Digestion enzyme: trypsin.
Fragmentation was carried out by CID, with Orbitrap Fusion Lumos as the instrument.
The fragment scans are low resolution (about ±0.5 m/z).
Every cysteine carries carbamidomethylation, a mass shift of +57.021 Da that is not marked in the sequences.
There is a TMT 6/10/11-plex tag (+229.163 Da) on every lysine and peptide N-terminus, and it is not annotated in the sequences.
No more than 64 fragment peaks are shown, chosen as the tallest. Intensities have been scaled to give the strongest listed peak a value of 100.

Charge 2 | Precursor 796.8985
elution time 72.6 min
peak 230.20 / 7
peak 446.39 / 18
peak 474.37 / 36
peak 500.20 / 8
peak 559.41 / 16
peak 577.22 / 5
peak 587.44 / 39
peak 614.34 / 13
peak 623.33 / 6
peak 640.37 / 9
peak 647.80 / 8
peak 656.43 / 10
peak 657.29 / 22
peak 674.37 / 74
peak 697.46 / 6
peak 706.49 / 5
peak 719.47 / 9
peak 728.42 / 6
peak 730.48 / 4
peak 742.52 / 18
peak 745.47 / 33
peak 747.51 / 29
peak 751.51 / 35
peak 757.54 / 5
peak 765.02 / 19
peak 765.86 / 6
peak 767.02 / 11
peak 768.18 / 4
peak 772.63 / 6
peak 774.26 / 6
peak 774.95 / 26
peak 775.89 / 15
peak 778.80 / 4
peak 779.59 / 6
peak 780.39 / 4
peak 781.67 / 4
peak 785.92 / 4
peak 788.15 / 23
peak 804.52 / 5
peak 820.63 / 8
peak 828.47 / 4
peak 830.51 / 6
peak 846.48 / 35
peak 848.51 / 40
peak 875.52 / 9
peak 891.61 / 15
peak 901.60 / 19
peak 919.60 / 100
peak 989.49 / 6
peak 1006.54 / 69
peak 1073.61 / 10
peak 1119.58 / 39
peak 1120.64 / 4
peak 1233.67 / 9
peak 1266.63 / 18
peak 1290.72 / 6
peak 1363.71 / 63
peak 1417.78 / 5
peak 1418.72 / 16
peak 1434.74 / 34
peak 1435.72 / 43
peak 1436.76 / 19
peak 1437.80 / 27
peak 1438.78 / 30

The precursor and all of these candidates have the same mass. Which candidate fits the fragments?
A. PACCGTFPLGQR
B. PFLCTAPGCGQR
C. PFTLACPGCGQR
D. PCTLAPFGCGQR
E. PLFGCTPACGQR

Best fit: B
Tally of matched b and y ions: 7 for A, 16 for B, 10 for C, 8 for D and 9 for E.

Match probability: 99%
Identified fragments:
577.22	y5
674.37	y6
745.47	y7
846.48	y8
1006.54	y9
1119.58	y10
1266.63	y11
474.37	b2
587.44	b3
747.51	b4
848.51	b5
919.60	b6
1073.61	b8
1233.67	b9
1290.72	b10
1418.72	b11
657.29	y6-NH3
728.42	y7-NH3
828.47	y8-H2O
989.49	y9-NH3
730.48	b4-NH3
830.51	b5-H2O
901.60	b6-H2O
446.39	a2
559.41	a3
719.47	a4
820.63	a5
891.61	a6
788.15	parent-H2O++
1120.64	y10 13C